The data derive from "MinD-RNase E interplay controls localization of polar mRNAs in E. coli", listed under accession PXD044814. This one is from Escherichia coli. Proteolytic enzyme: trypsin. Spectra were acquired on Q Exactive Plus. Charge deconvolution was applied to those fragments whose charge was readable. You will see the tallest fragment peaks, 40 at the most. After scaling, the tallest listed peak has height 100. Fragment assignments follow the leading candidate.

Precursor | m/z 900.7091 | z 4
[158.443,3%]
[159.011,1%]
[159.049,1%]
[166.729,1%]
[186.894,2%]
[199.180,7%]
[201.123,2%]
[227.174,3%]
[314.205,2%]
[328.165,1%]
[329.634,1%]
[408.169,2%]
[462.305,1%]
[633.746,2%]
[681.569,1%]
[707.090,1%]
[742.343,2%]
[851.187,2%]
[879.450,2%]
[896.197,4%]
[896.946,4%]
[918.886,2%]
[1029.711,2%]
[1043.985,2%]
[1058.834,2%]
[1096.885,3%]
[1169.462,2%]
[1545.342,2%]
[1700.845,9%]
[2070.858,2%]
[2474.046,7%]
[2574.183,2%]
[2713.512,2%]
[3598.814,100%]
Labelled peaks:
1043.985,y20++
201.123,b2 +SI
314.205,b3 +L
896.197,prec-H2O++++
Possible sequences:
* SILIDKNTKVIC[Carbamidomethyl]QGFTGSQGTFHSEQAIAYGTK - 60%
Observed mass: 3598.807 Da